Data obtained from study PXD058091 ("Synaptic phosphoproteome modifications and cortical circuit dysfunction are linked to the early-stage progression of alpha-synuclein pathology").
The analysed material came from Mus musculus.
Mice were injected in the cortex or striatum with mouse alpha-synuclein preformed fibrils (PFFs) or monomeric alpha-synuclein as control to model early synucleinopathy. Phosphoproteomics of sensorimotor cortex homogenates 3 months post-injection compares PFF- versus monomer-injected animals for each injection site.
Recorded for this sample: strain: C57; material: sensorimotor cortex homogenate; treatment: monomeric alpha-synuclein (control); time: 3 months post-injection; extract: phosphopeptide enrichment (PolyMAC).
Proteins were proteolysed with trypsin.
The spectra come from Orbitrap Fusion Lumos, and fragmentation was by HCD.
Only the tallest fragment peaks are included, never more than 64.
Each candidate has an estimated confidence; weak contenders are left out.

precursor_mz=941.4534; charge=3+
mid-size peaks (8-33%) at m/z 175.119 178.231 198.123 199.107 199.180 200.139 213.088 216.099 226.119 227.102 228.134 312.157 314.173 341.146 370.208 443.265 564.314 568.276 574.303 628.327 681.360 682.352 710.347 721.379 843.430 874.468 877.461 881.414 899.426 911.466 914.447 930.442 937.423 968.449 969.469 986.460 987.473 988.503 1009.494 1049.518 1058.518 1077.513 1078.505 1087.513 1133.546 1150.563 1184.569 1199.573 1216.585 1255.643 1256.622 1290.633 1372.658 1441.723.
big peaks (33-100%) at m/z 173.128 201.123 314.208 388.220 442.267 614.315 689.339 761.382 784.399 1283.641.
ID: KAVGSMPTAGSAGS[+79.9663]VPENLNLFPEPGSK
Conf.: 75%
Lower-ranked matches: KAVGSMPTAGS[+79.9663]AGSVPENLNLFPEPGSK (15%)
Too few site-determining ions to place the modification firmly.
Protein: Stromal membrane-associated protein 2 (Smap2, Q7TN29); Protein positions: 226-253; Taxon: Mus musculus
Assignments, assuming the first: [(200.139, "b2"), (216.099, "internal AGS"), (228.134, "internal AVG"), (341.146, "internal PEN"), (370.208, "y4-H2O"), (388.220, "y4"), (443.265, "b5"), (574.303, "b6"), (614.315, "y6"), (681.360, "internal PENLNL"), (721.379, "y13²⁺"), (761.382, "y7"), (843.430, "b9"), (874.468, "y8"), (969.469, "b11-H2O"), (987.473, "b11"), (988.503, "y9"), (1058.518, "b12"), (1184.569, "b14-H3PO4"), (1283.641, "b15-H3PO4"), (1441.723, "y13")]